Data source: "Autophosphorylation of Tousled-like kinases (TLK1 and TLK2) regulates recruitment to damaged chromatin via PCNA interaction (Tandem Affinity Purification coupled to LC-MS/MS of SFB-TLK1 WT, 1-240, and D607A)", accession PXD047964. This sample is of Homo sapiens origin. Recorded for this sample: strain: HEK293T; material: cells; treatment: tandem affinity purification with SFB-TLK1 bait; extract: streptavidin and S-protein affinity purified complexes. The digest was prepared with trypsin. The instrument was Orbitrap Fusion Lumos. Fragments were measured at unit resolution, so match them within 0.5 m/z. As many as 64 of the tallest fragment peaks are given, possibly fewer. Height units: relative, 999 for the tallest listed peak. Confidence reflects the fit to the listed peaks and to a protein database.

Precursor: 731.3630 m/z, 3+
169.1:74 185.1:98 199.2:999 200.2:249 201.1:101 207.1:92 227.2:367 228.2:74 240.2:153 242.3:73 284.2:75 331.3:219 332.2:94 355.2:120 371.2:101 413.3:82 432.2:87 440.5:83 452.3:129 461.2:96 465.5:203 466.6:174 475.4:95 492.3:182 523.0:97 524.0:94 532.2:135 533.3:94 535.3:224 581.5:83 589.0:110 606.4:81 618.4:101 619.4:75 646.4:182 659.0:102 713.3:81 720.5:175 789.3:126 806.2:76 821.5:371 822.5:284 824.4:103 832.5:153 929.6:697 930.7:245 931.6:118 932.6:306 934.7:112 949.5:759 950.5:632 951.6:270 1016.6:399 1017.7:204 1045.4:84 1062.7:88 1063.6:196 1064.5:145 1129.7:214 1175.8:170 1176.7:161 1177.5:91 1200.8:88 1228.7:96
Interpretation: DSM(ox)NATSTPAALSPSVLTTPSK [99%]
Elemental formula: C91H154N24O36S | Error: -0.3 ppm | Source protein: Protein HIRA (HIRA, P54198) | Location: 537-558 | Taxon: Homo sapiens | Neutral mass: 2191.067 Da | Order not shown by the fragments: D1-A5, T6-T8, P9-A10, S15-V16, L17-T18, P20-K22
Marked peaks: 331.3 [y3], 432.2 [y4], 646.4 [y6], 832.5 [y8], 929.6 [y9], 465.5 [y9^2], 1016.6 [y10], 1129.7 [y11], 1200.8 [y12], 535.3 [b5], 824.4 [b8], 1063.6 [b11], 532.2 [b11^2], 589.0 [b12^2], 185.1 [b2-18], 806.2 [b8-18], 821.5 [b17-18^2], 930.7 [y9 isotope], 1017.7 [y10 isotope], 1064.5 [b11 isotope]